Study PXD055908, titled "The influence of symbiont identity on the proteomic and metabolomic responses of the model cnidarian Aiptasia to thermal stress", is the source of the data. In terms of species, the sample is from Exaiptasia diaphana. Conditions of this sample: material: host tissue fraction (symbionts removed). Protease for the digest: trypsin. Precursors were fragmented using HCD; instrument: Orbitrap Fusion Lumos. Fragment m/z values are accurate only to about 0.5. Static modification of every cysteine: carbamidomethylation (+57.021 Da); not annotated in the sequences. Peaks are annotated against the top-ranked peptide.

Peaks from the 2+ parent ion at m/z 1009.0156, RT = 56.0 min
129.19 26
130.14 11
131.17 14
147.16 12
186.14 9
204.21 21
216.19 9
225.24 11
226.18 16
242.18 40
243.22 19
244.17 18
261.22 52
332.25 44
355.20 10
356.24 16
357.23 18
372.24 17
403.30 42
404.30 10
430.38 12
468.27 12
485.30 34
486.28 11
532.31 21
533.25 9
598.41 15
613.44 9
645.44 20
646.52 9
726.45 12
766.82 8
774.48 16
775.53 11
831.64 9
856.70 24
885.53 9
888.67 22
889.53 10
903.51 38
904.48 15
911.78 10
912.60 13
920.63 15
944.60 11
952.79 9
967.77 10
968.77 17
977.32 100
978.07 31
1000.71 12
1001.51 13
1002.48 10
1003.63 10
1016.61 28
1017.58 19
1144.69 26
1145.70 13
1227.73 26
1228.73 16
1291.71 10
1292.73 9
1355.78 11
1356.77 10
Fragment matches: y1 (147.16); y2 (204.21); y3 (261.22); y4 (332.25); y5 (403.30); y6 (532.31); y7 (645.44); y8 (774.48); y9 (903.51); y10 (1016.61); y11 (1144.69); y12 (1291.71); y15++ (831.64); y16++ (888.67); y17++ (952.79); b2 (242.18); b3 (356.24); b4 (485.30); b5 (598.41); b6 (726.45); b8 (1001.51); y1-H2O (129.19); y2-H2O (186.14); y9-H2O (885.53); b2-NH3 (225.24); b4-NH3 (468.27); b11-NH3 (1355.78); y5 13C (404.30); b4 13C (486.28); y6 13C (533.25); y9 13C (904.48); b8 13C (1002.48); y10 13C (1017.58); y11 13C (1145.70); y12 13C (1292.73); b11-NH3 13C (1356.77)
Rank 1: IQNELQM[Oxidation]KIEELEAAGGK - near certain, 99%
Formula: C85H145N23O31S; Error: -1.5 ppm; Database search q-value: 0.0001; Order taken from the database: none